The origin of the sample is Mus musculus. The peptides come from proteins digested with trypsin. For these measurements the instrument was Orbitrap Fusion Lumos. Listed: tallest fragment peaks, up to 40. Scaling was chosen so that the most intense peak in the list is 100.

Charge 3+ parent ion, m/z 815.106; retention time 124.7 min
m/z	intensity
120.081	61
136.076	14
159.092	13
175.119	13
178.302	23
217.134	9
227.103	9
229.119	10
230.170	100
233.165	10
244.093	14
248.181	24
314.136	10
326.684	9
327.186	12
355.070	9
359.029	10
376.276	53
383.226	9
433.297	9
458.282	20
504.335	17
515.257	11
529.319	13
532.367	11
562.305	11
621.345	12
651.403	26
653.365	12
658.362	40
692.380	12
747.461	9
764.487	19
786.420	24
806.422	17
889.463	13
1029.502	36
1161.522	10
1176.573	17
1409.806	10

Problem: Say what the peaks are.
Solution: imm F at 120.081, internal ID at 229.119, tag ion at 230.170, internal NE at 244.093, y1 at 376.276, b2 at 458.282, y2 at 504.335, b3 at 529.319, y3 at 651.403, b4 at 658.362, y4-NH3 at 747.461, y4 at 764.487, b5 at 786.420, b7 at 1029.502, b8 at 1176.573

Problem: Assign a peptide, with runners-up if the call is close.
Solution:
1. (+229.16)-VEAEQNEFIDQFIFQK(+229.16), probability 99%

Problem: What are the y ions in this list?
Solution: y1, y2, y3 and y4.

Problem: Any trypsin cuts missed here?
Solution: No, none.

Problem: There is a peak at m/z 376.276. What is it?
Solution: That's y1 at m/z 376.276, in other words the last residue (K), charge 1+.